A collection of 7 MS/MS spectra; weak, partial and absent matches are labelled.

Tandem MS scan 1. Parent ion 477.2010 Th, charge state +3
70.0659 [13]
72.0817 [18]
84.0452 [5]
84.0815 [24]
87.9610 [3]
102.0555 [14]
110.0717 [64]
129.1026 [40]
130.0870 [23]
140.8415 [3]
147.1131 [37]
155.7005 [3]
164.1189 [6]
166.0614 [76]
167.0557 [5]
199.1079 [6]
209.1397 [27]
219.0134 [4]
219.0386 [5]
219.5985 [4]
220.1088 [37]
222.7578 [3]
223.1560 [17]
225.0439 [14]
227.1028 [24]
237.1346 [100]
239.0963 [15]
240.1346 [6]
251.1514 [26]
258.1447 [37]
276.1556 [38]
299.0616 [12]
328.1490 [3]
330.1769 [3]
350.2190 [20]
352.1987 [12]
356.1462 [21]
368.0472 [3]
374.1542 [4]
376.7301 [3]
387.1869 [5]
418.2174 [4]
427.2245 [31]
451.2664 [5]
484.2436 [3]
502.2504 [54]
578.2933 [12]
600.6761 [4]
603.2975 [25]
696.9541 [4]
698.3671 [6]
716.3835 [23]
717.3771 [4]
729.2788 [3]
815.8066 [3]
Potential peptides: {"KESRGVS[+79.9663]S[+79.9663]YEK": 0.60, "KES[+79.9663]RGVS[+79.9663]SYEK": 0.15, "KESRGVS[+79.9663]SY[+79.9663]EK": 0.15, "KESRGVSS[+79.9663]Y[+79.9663]EK": 0.05}
Positional isomers that this scan does not fully resolve.
Neutral mass: 1428.581 Da
Labelled peaks for the first candidate: 72.0817 = V immonium | 84.0452 = E-H2O immonium | 84.0815 = K-NH3 immonium | 102.0555 = E immonium | 129.1026 = y1-H2O | 130.0870 = y1-NH3 | 147.1131 = y1 | 240.1346 = b2-H2O | 258.1447 = b2 | 276.1556 = y2 | 328.1490 = b3-NH3

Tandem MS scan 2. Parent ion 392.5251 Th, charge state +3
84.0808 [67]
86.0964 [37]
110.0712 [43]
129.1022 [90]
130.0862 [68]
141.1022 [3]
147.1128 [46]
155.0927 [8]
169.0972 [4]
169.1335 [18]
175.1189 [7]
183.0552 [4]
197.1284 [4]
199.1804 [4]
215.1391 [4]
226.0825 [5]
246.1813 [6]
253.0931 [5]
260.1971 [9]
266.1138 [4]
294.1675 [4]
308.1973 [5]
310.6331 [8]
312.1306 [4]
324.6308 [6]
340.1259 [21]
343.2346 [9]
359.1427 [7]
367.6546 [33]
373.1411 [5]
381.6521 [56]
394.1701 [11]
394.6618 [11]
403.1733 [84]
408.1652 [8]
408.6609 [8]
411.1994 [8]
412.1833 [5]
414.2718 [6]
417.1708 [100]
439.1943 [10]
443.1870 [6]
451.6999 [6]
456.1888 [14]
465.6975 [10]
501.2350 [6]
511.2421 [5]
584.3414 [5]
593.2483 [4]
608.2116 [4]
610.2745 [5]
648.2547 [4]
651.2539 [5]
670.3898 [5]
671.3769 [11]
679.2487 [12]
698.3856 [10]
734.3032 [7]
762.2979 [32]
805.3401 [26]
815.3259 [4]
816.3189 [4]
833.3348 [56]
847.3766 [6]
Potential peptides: no confident match
Neutral mass: 1174.553 Da

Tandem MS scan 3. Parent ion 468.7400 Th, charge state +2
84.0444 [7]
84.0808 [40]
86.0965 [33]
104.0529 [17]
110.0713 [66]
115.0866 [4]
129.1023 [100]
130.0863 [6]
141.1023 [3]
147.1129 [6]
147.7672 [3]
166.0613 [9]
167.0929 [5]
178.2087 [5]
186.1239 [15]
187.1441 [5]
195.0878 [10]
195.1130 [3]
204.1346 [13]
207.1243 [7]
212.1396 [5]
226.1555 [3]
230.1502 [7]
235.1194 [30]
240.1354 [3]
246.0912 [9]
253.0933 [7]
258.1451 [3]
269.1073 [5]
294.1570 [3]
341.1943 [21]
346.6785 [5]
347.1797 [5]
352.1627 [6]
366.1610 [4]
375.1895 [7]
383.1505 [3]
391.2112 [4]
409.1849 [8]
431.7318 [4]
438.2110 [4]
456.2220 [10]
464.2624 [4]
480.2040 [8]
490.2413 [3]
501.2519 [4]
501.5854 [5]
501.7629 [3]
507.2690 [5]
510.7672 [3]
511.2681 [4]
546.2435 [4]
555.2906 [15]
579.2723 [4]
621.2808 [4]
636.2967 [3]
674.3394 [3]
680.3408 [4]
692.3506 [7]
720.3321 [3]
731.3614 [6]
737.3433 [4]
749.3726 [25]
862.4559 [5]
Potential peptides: {"KDHVKT[+79.9663]K with an M+1 precursor": 0.98}
Calculated monoisotopic mass: 934.4637 Da
Neutral mass: 935.465 Da (M+1 peak)
Labelled peaks: 84.0808 = K-NH3 immonium | 110.0713 = H immonium | 129.1023 = y1-H2O | 130.0863 = y1-NH3 | 147.1129 = y1 | 230.1502 = y2-H3PO4 | 346.6785 = y5++ | 347.1797 = y5++ isotope | 438.2110 = y3-H2O | 456.2220 = y3 | 555.2906 = y4 | 674.3394 = y5-H2O | 692.3506 = y5

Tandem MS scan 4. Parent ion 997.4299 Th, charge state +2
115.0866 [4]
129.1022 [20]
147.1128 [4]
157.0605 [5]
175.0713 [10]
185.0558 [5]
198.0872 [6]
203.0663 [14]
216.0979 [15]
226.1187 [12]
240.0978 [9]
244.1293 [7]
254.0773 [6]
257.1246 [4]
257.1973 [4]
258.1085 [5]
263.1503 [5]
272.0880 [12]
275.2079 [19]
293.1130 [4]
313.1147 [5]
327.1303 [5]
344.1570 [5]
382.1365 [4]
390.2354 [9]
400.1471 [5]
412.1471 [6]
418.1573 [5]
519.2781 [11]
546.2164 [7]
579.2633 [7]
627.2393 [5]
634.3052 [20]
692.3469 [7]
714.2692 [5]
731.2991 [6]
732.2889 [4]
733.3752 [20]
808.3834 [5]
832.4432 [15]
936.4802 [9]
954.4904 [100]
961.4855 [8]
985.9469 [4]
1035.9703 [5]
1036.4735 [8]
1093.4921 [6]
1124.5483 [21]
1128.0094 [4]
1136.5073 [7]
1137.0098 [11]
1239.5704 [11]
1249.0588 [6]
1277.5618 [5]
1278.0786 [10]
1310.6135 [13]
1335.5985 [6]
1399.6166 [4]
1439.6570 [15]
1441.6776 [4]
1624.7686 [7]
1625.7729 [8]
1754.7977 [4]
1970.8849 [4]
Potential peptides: no reliable match
Neutral mass: 1992.845 Da

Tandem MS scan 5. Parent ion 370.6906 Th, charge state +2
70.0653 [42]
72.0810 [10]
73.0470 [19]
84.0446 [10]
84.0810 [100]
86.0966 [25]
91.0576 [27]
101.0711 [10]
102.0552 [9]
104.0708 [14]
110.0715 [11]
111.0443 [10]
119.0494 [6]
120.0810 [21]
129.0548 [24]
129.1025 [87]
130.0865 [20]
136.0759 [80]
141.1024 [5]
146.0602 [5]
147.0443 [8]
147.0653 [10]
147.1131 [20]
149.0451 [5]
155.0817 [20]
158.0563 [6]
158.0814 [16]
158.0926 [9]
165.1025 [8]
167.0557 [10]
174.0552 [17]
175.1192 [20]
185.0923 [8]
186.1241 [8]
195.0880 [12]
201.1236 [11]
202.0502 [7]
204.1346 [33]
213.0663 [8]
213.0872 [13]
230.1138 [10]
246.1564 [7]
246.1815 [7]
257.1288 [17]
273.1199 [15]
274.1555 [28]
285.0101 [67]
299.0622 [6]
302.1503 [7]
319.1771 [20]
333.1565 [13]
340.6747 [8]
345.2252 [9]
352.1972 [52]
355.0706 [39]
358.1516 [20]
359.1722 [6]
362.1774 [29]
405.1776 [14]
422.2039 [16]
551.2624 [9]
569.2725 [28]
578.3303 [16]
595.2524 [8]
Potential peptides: unknown
Neutral mass: 739.367 Da

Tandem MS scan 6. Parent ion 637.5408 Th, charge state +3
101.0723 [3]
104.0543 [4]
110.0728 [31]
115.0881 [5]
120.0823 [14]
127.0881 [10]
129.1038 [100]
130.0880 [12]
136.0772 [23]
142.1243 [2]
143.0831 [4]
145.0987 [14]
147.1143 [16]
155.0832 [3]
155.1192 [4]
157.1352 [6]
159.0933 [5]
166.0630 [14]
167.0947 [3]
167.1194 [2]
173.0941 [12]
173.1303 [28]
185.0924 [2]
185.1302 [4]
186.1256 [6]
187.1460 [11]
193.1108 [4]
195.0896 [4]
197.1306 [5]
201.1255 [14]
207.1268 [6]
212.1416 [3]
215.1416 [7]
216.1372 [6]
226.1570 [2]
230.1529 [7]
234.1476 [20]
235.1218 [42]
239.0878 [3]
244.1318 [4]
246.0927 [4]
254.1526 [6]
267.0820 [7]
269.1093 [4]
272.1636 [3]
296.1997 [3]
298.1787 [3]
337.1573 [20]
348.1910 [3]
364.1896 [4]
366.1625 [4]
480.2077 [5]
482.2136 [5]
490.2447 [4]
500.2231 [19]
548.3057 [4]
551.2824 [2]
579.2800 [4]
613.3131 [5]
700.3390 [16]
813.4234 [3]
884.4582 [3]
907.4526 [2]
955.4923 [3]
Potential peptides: not identified
Neutral mass: 1909.601 Da

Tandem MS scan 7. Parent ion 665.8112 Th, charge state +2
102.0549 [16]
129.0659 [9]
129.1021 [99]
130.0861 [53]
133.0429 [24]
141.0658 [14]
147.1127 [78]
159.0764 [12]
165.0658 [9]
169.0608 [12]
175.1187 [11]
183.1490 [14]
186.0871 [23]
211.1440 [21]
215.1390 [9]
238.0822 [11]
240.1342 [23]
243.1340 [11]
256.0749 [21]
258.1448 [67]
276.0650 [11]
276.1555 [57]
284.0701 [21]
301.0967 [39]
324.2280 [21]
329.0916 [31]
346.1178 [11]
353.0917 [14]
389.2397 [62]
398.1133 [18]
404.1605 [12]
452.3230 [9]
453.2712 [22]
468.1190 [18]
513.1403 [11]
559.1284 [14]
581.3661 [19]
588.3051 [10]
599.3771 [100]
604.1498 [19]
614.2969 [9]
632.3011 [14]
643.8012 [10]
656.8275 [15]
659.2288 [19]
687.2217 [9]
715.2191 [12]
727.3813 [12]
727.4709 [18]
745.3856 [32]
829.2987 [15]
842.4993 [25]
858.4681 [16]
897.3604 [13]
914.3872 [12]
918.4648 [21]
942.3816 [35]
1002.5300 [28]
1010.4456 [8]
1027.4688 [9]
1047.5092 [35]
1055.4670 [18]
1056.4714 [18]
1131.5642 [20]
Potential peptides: {"GGS[+79.9663]T[+79.9663]RIPLIEK": 0.99}
Calculated monoisotopic mass: 1329.6095 Da
Precursor error: -1.2 ppm
Neutral mass: 1329.608 Da
Labelled peaks: 102.0549 = E immonium | 129.1021 = y1-H2O | 130.0861 = y1-NH3 | 147.1127 = y1 | 258.1448 = y2-H2O | 276.1555 = y2 | 324.2280 = internal IPL | 389.2397 = y3 | 453.2712 = internal PLIE | 581.3661 = y5-H2O | 599.3771 = y5 | 715.2191 = b6-NH3 | 829.2987 = b7 | 914.3872 = a8 | 942.3816 = b8 | 1027.4688 = a9 | 1055.4670 = b9 | 1056.4714 = b9 isotope

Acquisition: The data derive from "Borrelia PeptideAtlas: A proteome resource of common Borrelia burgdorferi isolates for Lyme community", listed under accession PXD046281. Sample species: Borreliella burgdorferi.